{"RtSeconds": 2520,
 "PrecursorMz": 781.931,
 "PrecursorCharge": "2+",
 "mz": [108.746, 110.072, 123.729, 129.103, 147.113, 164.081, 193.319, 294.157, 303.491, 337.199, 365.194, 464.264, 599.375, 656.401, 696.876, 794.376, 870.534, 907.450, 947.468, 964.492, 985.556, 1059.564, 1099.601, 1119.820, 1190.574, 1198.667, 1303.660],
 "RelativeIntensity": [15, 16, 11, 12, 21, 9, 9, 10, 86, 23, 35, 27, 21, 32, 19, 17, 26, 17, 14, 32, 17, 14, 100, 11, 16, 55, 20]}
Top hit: AVGHVNDTLGPELIK (prob. 99%)
Mods: none
Explained intensity: 77%
Organism: Drosophila melanogaster
Precursor neutral mass: 1561.847 Da
Order not shown by the fragments: A1-V2, G3-H4, P11-E12
Fragment assignments: y10 (1099.601) | y11 (1198.667) | b4 (365.194) | y6 (656.401) | b10 (964.492) | b5 (464.264) | y8 (870.534) | a4 (337.199) | y1 (147.113) | y5 (599.375) | b13 (1303.660) | y13^2 (696.876) | y9 (985.556) | b8 (794.376) | b9 (907.450) | imm H (110.072) | b12 (1190.574) | b10-17 (947.468) | y1-18 (129.103) | int VGH (294.157)

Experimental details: The sample derives from Drosophila melanogaster. Conditions of this sample: material: cultured cells; medium: Schneider's Drosophila medium; time: 48 h. Proteins were proteolysed with trypsin. Run on Q Exactive HF, fragmented with HCD.